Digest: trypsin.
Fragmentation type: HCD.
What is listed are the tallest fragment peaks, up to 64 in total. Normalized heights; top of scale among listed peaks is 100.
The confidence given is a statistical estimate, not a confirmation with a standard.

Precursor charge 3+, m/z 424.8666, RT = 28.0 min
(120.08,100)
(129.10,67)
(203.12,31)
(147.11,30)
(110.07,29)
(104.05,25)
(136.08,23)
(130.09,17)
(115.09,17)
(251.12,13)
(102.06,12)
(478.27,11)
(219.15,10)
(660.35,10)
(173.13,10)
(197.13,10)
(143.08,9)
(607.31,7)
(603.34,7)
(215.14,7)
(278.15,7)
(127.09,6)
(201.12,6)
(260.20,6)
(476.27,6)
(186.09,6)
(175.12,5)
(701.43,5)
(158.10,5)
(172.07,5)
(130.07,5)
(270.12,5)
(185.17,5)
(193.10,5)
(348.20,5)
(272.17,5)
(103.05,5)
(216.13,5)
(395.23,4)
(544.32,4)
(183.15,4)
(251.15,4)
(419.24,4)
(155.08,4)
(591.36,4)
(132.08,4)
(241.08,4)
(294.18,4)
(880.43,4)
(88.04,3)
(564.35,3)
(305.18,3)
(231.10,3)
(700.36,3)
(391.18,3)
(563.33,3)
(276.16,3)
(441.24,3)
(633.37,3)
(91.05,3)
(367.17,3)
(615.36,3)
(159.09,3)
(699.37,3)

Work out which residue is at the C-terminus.
Lysine, K.

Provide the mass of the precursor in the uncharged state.
1271.578 Da, the result of (m/z minus 1.00728) times 3.

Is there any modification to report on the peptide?
None.

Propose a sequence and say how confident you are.
FMNGYGAHTFK
Conf.: near certain
Alternatives: none close

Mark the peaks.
{"104.05": "imm M", "110.07": "imm H", "120.08": "imm F", "129.10": "y1-18", "130.09": "y1-17", "136.08": "imm Y", "147.11": "y1", "172.07": "int(NG)", "251.12": "a2", "294.18": "y2", "367.17": "int(GAHT)", "395.23": "y3", "603.34": "y5", "660.35": "y6", "880.43": "y8"}